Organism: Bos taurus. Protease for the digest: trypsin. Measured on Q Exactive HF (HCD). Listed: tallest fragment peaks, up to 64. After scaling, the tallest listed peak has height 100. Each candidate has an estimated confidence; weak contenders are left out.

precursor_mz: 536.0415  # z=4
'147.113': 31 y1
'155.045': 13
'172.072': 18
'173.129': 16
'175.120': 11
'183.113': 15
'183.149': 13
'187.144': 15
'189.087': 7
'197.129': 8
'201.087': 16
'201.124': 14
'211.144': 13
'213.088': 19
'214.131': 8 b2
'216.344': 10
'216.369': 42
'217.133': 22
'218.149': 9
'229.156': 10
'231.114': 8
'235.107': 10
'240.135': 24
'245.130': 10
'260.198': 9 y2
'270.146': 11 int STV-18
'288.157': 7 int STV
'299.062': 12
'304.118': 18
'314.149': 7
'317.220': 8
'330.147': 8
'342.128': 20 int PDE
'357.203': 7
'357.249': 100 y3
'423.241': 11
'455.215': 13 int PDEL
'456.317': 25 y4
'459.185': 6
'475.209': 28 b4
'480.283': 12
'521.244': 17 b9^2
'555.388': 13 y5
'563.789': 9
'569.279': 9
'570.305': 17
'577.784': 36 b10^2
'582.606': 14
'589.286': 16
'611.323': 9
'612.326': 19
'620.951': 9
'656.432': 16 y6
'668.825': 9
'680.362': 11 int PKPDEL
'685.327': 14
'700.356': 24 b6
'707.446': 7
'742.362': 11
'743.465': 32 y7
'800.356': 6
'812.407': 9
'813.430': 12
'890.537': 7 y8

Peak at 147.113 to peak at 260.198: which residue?
A gap of 113.085 fits leucine or isoleucine (L/I), residue mass 113.084.

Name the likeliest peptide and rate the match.
#1 GRTC(cam)PKPDELPFSTVVPLK (confidence 99%)

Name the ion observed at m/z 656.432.
What appears at m/z 656.432 is y6, namely the last 6 residues (TVVPLK), charge 1+.

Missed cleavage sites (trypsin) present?
The enzyme failed to cut after R2, giving a count of 1.